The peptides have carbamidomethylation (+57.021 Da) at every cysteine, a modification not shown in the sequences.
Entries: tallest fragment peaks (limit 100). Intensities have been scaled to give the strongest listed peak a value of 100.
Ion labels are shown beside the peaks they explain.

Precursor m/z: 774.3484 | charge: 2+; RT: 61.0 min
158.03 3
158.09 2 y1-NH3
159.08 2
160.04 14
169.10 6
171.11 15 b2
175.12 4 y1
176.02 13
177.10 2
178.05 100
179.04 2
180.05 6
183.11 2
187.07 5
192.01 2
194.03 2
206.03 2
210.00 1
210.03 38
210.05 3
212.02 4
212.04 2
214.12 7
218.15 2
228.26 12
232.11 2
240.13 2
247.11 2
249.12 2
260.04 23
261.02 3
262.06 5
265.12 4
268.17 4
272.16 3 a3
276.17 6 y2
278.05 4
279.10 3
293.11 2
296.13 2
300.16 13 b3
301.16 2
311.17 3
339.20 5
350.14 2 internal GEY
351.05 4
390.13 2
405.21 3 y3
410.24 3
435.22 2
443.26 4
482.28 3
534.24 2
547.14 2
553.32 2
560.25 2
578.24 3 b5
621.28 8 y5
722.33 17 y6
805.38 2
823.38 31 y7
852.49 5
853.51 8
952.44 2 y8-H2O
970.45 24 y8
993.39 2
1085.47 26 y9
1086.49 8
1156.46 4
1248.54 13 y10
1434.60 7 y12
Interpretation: LGEYDFTTSEETR
How sure: 99%
Also possible: none
Modified residues: none; Monoisotopic mass: 1546.6787 Da; Error: +2.3 ppm; Matched intensity: 33%; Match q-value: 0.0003; Precursor neutral mass: 1546.682 Da; Stretches of unproven order: S9-E10

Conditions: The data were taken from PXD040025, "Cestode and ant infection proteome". The analysed material came from Temnothorax nylanderi. Cleaved with trypsin. Instrument: Q Exactive HF (fragmentation by HCD).